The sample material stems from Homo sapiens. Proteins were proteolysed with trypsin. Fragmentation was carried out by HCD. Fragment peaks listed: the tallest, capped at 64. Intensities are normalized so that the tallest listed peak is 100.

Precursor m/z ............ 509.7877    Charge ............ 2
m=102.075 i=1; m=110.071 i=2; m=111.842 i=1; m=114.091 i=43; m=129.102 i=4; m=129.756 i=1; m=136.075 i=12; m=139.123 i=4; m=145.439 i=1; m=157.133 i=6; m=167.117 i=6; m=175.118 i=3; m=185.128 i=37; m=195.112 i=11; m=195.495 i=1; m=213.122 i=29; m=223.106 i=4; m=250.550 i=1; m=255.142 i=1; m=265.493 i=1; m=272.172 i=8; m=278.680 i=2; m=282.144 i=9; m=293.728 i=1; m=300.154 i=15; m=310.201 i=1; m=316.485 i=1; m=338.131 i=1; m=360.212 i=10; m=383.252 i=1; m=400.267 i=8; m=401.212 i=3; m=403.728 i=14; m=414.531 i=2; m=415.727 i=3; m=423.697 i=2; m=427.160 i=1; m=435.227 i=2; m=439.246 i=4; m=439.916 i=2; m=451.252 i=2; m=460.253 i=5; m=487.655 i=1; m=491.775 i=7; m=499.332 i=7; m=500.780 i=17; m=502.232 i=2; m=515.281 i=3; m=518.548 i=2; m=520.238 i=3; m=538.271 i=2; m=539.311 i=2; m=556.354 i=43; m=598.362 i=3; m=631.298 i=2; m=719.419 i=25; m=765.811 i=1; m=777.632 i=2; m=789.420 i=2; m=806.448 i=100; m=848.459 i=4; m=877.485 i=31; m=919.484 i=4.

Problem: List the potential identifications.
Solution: [+42.0106]-VASYGVKPR
Confidence: almost certain

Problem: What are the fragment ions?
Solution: 114.091 [a1], 136.075 [Imm-Y], 175.118 [y1], 185.128 [a2], 195.112 [b2-H2O], 213.122 [b2], 255.142 [y2-NH3], 272.172 [y2], 278.680 [y5^2+], 282.144 [b3-H2O], 300.154 [b3], 360.212 [y6^2+], 400.267 [y3], 403.728 [y7^2+], 439.246 [y8^2+], 499.332 [y4], 500.780 [precursor-H2O^2+], 502.232 [b5-H2O], 520.238 [b5], 556.354 [y5], 719.419 [y6], 789.420 [y7-NH3], 806.448 [y7], 877.485 [y8]

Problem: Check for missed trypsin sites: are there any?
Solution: Count: 0.

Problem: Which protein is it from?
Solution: Complement factor B (CFB, P00751), residues 300 to 308.

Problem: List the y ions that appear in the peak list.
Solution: y1, y2, y3, y4, y5, y6, y7 and y8.